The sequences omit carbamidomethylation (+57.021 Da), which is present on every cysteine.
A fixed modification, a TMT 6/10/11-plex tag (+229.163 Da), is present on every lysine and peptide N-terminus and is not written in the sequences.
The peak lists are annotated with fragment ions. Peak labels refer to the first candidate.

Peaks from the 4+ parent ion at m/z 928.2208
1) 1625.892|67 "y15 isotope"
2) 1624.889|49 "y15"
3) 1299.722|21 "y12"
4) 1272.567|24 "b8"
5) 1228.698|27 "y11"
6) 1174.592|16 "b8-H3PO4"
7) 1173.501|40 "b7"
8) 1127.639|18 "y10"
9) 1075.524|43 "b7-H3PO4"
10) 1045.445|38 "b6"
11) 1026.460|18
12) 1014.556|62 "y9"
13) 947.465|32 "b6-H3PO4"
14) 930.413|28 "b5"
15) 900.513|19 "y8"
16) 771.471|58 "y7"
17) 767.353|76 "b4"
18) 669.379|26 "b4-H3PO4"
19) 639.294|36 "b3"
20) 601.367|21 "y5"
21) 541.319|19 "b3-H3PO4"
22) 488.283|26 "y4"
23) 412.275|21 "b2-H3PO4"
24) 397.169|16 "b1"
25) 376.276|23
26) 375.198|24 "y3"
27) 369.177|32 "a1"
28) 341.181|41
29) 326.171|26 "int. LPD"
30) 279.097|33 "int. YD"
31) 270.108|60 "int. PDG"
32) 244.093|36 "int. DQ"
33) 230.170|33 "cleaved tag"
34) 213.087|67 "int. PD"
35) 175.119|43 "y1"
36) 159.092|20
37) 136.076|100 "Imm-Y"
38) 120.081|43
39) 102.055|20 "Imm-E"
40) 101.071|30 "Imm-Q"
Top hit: S(ph)LEQYDQVPDGVSGTSLPDLATLNEGILLAER (confidence 99%)
Modified residues: phosphorylation on S1; Molecular formula: C155[13C]4H259N39[15N]O59P; Calculated mass: 3708.8338 Da; Error: +5.5 ppm; Share of listed intensity explained: 90%; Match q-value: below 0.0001; Protein: Epidermal growth factor receptor substrate 15-like 1 (Eps15l1, Q60902); Location: 558-589; Measured neutral mass: 3708.854 Da; Order not fixed by the main ion series: L2-E3, P9-L17, P18-L20, G26-I27, A30-E31

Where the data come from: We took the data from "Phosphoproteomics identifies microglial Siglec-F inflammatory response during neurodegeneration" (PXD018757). The origin of the sample is Mus musculus. Recorded for this sample: method: TMT labelled, phosphopeptide enrichment, LC-MS/MS. Proteins were subjected to digestion with trypsin. Note that fragmentation was by HCD.